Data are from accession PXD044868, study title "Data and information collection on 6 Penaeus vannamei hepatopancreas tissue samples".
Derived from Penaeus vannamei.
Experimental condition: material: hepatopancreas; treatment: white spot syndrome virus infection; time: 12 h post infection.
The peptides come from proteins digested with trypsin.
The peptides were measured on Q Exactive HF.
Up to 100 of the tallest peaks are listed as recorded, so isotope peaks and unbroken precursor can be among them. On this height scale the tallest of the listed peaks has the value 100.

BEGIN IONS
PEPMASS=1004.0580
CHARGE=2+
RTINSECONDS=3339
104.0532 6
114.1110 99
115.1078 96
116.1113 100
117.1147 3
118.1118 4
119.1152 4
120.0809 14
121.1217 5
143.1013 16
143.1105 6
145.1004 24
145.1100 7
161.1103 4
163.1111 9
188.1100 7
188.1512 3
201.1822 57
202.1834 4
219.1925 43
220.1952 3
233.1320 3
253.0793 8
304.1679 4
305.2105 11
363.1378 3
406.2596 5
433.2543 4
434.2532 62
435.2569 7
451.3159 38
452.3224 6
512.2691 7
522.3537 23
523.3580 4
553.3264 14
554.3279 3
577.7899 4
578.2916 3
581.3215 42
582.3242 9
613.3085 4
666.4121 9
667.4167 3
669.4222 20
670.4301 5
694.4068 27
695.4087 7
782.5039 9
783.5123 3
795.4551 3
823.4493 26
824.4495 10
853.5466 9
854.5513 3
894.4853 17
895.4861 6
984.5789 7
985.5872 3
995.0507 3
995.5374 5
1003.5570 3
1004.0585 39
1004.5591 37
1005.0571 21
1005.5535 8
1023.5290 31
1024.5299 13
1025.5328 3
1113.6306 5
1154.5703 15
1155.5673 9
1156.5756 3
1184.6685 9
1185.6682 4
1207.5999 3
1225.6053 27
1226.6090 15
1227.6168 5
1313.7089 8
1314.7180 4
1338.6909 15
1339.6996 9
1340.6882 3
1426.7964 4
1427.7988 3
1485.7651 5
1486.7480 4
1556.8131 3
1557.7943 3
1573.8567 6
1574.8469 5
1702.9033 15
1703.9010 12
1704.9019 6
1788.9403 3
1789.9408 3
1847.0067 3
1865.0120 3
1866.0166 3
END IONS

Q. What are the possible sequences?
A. (+304.21)-EFIEAEMALFAK(+304.21) (confidence 0.99)

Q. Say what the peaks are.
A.
ion	m/z
imm M	104.0532
reporter ion	114.1110
reporter ion	115.1078
reporter ion	116.1113
reporter ion	117.1147
reporter ion	118.1118
reporter ion	119.1152
reporter ion	121.1217
cleaved tag	305.2105
a1	406.2596
b1	434.2532
b1 iso1	435.2569
y1	451.3159
y1 iso1	452.3224
y2	522.3537
y2 iso1	523.3580
a2	553.3264
a2 iso1	554.3279
b2	581.3215
b2 iso1	582.3242
a3	666.4121
a3 iso1	667.4167
y3	669.4222
y3 iso1	670.4301
b3	694.4068
b3 iso1	695.4087
y4	782.5039
y4 iso1	783.5123
a4	795.4551
b4	823.4493
b4 iso1	824.4495
y5	853.5466
y5 iso1	854.5513
b5	894.4853
b5 iso1	895.4861
y6	984.5789
y6 iso1	985.5872
precursor-H2O²⁺	995.0507
precursor-NH3²⁺	995.5374
precursor²⁺	1004.0585
precursor²⁺ iso1	1004.5591
precursor²⁺ iso2	1005.0571
precursor²⁺ iso3	1005.5535
b6	1023.5290
b6 iso1	1024.5299
b6 iso2	1025.5328
y7	1113.6306
b7	1154.5703
b7 iso1	1155.5673
b7 iso2	1156.5756
y8	1184.6685
y8 iso1	1185.6682
b8-H2O	1207.5999
b8	1225.6053
b8 iso1	1226.6090
b8 iso2	1227.6168
y9	1313.7089
y9 iso1	1314.7180
b9	1338.6909
b9 iso1	1339.6996
y10	1426.7964
y10 iso1	1427.7988
b10	1485.7651
b11	1556.8131
y11	1573.8567
y11 iso1	1574.8469

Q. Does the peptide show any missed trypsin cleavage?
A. No missed cleavages.

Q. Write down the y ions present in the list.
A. y1, y2, y3, y4, y5, y6, y7, y8, y9, y10 and y11.